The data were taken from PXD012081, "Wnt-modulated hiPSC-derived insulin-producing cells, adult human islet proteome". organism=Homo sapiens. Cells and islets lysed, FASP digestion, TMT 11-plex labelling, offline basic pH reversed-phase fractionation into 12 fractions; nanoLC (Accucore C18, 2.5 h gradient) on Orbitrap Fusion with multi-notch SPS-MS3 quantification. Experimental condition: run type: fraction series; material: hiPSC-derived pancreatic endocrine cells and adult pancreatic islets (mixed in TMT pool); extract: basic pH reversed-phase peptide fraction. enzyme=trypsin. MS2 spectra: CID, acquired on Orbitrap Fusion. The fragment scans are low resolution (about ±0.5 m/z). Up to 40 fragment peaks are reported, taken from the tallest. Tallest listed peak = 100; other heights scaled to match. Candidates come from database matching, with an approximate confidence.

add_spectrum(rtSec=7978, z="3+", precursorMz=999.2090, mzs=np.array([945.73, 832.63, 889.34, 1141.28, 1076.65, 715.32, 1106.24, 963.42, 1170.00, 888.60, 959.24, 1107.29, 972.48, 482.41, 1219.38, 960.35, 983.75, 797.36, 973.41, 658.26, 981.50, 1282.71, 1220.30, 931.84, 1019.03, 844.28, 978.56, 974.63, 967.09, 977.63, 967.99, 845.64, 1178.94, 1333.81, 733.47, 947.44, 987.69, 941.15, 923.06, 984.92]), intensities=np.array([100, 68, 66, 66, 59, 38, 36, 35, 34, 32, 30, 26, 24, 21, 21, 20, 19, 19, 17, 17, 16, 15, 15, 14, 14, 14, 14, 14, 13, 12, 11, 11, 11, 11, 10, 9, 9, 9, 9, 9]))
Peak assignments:
- b4++, 482.41
- y4, 658.26
- y5, 715.32
- b10++, 832.63
- y6, 844.28
- b11++, 889.34
- b12++, 945.73
- y7, 959.24
- y7 M+1, 960.35
- b4, 963.42
- b13++, 1019.03
- b14++, 1076.65
- y8, 1106.24
- y8 M+1, 1107.29
- b15++, 1141.28
- b16++, 1170.00
- y9, 1219.38
- y9 M+1, 1220.30
Sequence: [+229.1629]-K[+229.1629]TC[+57.0215]DPLYQQALLFDEGPQGK[+229.1629] (prob. 0.90)
Modifications: a TMT 6/10/11-plex tag on the N-terminus, a TMT 6/10/11-plex tag on K1, carbamidomethylation on C3 and a TMT 6/10/11-plex tag on K20; Elemental formula: C126[13C]12H218N29[15N]3O39S; Monoisotopic mass: 2994.6093 Da; Bonds covered: 8 of 19; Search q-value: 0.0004; From protein: Regulating synaptic membrane exocytosis protein 3 (RIMS3, Q9UJD0); Organism: Homo sapiens; Observed mass: 2994.605 Da